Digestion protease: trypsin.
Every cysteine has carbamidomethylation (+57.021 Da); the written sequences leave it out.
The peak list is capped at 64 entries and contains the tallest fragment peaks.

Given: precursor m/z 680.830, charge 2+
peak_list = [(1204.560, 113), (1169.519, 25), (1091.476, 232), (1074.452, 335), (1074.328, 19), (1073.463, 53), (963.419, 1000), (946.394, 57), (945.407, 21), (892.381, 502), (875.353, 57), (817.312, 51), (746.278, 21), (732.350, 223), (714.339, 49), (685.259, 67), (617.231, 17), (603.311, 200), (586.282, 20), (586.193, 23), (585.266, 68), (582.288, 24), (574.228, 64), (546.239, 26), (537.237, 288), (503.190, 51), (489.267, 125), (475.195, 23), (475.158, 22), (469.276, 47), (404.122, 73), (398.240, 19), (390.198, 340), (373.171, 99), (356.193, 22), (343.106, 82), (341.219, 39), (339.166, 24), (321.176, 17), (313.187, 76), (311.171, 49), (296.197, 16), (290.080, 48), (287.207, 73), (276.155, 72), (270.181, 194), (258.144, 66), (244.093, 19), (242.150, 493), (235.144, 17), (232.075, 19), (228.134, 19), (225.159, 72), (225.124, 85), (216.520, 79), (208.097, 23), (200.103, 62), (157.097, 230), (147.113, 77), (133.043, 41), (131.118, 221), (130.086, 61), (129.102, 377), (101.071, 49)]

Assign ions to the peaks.
147.113  y1+
276.155  y2+
390.198  y3+
489.267  y4+
603.311  y5+
732.350  y6+
892.381  y7+
963.419  y8+
1091.476  y9+
546.239  y9++
1204.560  y10+
157.097  b2+
270.181  b3+
398.240  b4+
469.276  b5+
130.086  y1-NH3+
258.144  y2-H2O+
373.171  y3-NH3+
586.282  y5-NH3+
714.339  y6-H2O+
875.353  y7-NH3+
945.407  y8-H2O+
946.394  y8-NH3+
1073.463  y9-H2O+
1074.452  y9-NH3+
537.237  y9-H2O++
129.102  a2+
200.103  internal QA
232.075  internal AC
242.150  internal LQ
244.093  internal EN
290.080  internal CE
313.187  internal LQA
341.219  internal VLQ
404.122  internal CEN
475.158  internal ACEN
503.190  internal CENV
101.071  imm(Q)
133.043  imm(C(cam))

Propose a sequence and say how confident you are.
GVLQACENVNEK, firm, 99%

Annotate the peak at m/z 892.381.
m/z 892.381 is assigned as y7+, that is, the last 7 residues (CENVNEK), charge 1+.

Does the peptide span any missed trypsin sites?
None were missed.

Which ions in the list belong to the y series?
y1, y2, y3, y4, y5, y6, y7, y8, y9 and y10.

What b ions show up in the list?
b2, b3, b4 and b5.